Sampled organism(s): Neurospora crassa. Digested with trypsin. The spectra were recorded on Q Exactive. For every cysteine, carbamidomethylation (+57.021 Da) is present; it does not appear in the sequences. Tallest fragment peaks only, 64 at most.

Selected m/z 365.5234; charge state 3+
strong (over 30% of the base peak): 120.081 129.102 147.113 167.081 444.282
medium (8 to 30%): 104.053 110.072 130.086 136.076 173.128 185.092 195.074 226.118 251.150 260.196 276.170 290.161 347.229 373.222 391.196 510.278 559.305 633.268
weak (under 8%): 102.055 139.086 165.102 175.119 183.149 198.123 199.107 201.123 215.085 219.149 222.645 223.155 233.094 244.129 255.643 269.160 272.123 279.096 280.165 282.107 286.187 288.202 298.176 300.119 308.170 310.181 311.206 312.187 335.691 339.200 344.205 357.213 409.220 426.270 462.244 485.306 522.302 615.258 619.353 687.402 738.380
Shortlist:
* EMFKDPSLK: 99%
PTMs: none | Formula: C49H79N11O15S | Theoretical neutral mass: 1093.5478 Da | Bond coverage: 6 of 8 | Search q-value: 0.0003 | Precursor neutral mass: 1093.548 Da | Order taken from the database: E1-F3
Fragment assignments: 120.08 is Imm-F, 129.10 is y1-H2O, 444.28 is y4, 147.11 is y1, 130.09 is y1-NH3, 260.20 is y2, 347.23 is y3, 633.27 is b5-H2O, 391.20 is FKD internal, 104.05 is Imm-M, 559.31 is y5, 280.17 is PSL-H2O internal, 222.65 is y4++, 426.27 is y4-H2O, 282.11 is DPS-H2O internal, 298.18 is PSL internal, 233.09 is a2, 102.06 is a1, 687.40 is y6, 335.69 is y6-NH3++, 344.21 is y6++, 300.12 is DPS internal